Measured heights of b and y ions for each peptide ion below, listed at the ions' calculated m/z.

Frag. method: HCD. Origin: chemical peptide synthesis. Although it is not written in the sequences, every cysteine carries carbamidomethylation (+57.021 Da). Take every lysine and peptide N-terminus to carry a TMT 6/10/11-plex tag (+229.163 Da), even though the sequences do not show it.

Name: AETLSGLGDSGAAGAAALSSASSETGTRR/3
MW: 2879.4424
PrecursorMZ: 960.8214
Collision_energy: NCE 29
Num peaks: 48
175.119 140 y1
295.672 140 y5²⁺
301.207 110 b1
403.709 30 y7²⁺
430.250 170 b2
447.225 30 y8²⁺
482.744 20 y9²⁺
526.260 30 y10²⁺
531.298 110 b3
569.776 40 y11²⁺
590.337 50 y5
626.318 20 y12²⁺
644.382 190 b4
661.837 40 y13²⁺
697.355 50 y14²⁺
731.414 160 b5
732.874 40 y15²⁺
761.384 120 y16²⁺
788.435 160 b6
796.903 60 y17²⁺
832.422 20 y18²⁺
860.932 40 y19²⁺
893.444 30 y8
901.519 210 b7
904.448 999 y20²⁺
958.541 70 b8
990.472 130 y22²⁺
1047.015 40 y23²⁺
1073.568 450 b9
1075.525 120 y24²⁺
1119.041 200 y25²⁺
1138.545 60 y11
1160.600 30 b10
1175.583 80 y26²⁺
1217.621 70 b11
1226.107 190 y27²⁺
1251.629 20 y12
1288.658 80 b12
1290.628 140 y28²⁺
1322.666 60 y13
1353.673 150 b28²⁺
1359.695 60 b13
1393.703 30 y14
1416.717 30 b14
1487.754 40 b15
1521.762 30 y16
1558.791 30 b16
1629.828 30 b17

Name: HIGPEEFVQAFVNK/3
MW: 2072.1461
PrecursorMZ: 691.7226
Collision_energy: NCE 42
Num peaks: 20
269.171 50 b3²⁺
317.697 40 b4²⁺
367.229 370 b1
376.276 210 y1
382.219 380 b5²⁺
446.740 999 b6²⁺
480.313 290 b2
490.319 490 y2
520.274 330 b7²⁺
537.335 290 b3
569.808 30 b8²⁺
589.387 230 y3
633.838 20 b9²⁺
736.456 160 y4
763.430 60 b5
807.493 90 y5
892.473 150 b6
935.551 30 y6
1039.541 70 b7
1138.609 30 b8

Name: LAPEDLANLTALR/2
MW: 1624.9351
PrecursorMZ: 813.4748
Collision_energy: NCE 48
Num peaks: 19
175.119 639 y1
288.203 70 y2
343.254 999 b1
359.240 60 y3
414.291 569 b2
460.288 90 y4
573.372 80 y5
640.387 80 b4
687.415 30 y6
755.414 679 b5
758.452 70 y7
868.498 120 b6
871.536 270 y8
939.535 80 b7
986.563 60 y9
1053.578 60 b8
1115.605 20 y10
1212.658 70 y11
1283.695 30 y12

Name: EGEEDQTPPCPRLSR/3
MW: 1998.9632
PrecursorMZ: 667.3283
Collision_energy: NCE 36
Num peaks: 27
175.119 280 y1
262.151 30 y2
314.698 60 y5²⁺
359.213 150 b1
375.235 70 y3
416.234 50 b2
443.240 60 y7²⁺
491.766 759 y8²⁺
542.290 90 y9²⁺
545.277 300 b3
606.319 869 y10²⁺
628.389 50 y5
663.833 120 y11²⁺
674.319 320 b4
728.354 120 y12²⁺
789.346 999 b5
813.375 40 b12²⁺
821.386 220 y14²⁺
869.917 20 b13²⁺
885.472 110 y7
913.433 220 b14²⁺
917.405 400 b6
982.525 270 y8
1018.453 360 b7
1083.573 20 y9
1211.631 20 y10
1372.589 10 b10

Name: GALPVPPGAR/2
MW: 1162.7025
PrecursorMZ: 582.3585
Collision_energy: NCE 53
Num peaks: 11
175.119 350 y1
246.156 40 y2
287.192 509 b1
303.178 30 y3
358.229 919 b2
400.230 120 y4
471.313 999 b3
497.283 260 y5
596.352 10 y6
667.434 40 b5
693.404 50 y7

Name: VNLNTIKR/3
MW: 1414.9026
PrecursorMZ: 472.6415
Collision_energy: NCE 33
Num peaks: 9
175.119 777 y1
329.239 222 b1
443.282 555 b2
487.321 111 y6²⁺
544.343 444 y7²⁺
556.366 444 b3
621.403 999 b7²⁺
670.409 333 b4
771.456 222 b5

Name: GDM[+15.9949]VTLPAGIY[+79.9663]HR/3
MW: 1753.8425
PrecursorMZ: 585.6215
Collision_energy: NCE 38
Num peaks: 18
175.119 240 y1
278.107 10 y3²⁺
287.192 10 b1
312.178 70 y2
363.160 90 y5²⁺
398.679 100 y6²⁺
402.219 260 b2
447.205 589 y7²⁺
503.747 20 y8²⁺
549.254 649 b3
555.208 180 y3
648.322 300 b4
725.313 559 y5
749.370 420 b5
796.350 480 y6
862.454 160 b6
893.403 999 y7
1006.487 40 y8

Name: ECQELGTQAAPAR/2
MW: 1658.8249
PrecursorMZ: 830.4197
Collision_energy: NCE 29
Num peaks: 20
175.119 519 y1
343.209 539 y3
359.213 739 b1
414.246 200 y4
519.243 270 b2
613.342 140 y6
647.302 290 b3
771.411 480 y8
776.345 809 b4
884.495 729 y9
889.429 579 b5
946.450 220 b6
1013.537 400 y10
1047.498 330 b7
1141.596 240 y11
1175.556 280 b8
1246.594 470 b9
1301.627 999 y12
1317.631 989 b10
1485.720 270 b12

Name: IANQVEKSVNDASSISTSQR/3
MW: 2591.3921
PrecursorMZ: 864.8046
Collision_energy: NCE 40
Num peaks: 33
175.119 470 y1
303.178 60 y2
343.254 559 b1
390.210 70 y3
414.291 250 b2
491.257 60 y4
528.334 250 b3
578.289 160 y5
621.385 240 b7²⁺
656.393 460 b4
664.901 200 b8²⁺
691.373 90 y6
714.435 130 b9²⁺
755.461 190 b5
771.456 110 b10²⁺
778.405 130 y7
828.970 490 b11²⁺
854.955 120 y14²⁺
864.488 749 b12²⁺
865.437 410 y8
884.504 240 b6
908.004 70 b13²⁺
919.476 120 y15²⁺
936.474 999 y9
951.520 130 b14²⁺
969.010 80 y16²⁺
1051.501 130 y10
1090.061 50 y18²⁺
1125.580 150 y19²⁺
1165.544 280 y11
1209.647 100 b19²⁺
1264.613 150 y12
1351.645 210 y13

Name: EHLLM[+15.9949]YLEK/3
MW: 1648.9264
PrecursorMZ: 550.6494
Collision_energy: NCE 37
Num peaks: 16
248.639 160 b2²⁺
305.182 350 b3²⁺
359.213 140 b1
361.724 350 b4²⁺
376.276 380 y1
435.241 569 b5²⁺
496.272 999 b2
505.318 759 y2
516.773 30 b6²⁺
609.356 519 b3
618.402 450 y3
722.440 190 b4
781.466 360 y4
869.475 50 b5
928.501 40 y5
1032.539 10 b6

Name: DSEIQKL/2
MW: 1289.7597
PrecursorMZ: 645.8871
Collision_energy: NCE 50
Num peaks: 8
345.197 589 b1
432.229 400 b2
489.360 130 y2
561.272 999 b3
617.418 90 y3
674.356 180 b4
730.502 30 y4
802.414 90 b5